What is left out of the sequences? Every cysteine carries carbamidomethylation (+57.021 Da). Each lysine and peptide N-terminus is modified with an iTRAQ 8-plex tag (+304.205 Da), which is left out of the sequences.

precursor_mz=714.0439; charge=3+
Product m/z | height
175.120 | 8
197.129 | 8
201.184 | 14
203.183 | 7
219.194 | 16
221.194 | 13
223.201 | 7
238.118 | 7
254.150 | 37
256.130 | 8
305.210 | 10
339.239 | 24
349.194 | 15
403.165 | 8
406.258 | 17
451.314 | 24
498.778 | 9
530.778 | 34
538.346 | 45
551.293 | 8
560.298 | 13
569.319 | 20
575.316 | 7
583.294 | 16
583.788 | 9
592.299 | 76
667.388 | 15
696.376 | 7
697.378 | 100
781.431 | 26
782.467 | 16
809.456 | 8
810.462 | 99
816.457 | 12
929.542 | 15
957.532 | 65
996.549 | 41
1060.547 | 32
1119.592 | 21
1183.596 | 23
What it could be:
- TYQLFPGTM(ox)NESK, probability 99%
Chemical formula: C81[13C]14H150N22[15N]2O29S
Calculated mass: 2139.1132 Da
Mass error: -1.5 ppm
Cleavages seen: 9 of 12
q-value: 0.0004
Protein: Eukaryotic translation initiation factor 3 subunit K (PTTT1_LOCUS47683, A0A8J9X6L1)
Position in protein: 90-102
Measured neutral mass: 2139.110 Da
Order taken from the database: P6-M9
Peak labels: 451.31 [y1] | 538.35 [y2] | 667.39 [y3] | 781.43 [y4] | 1183.60 [y8] | 592.30 [y8^2] | 406.26 [b1] | 569.32 [b2] | 697.38 [b3] | 810.46 [b4] | 957.53 [b5] | 1119.59 [y8-64] | 560.30 [y8-64^2] | 583.29 [y8-18^2] | 583.79 [y8-17^2] | 782.47 [a4] | 238.12 [int. PGT-18] | 256.13 [int. PGT] | 403.17 [int. PGTM(ox)] | 305.21 [intact tag]

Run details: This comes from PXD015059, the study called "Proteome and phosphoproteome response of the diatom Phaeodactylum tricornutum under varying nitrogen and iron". The sample derives from Phaeodactylum tricornutum. Experimental condition: material: cells. Proteolysis: trypsin. The mass spectrometer was LTQ Orbitrap Velos.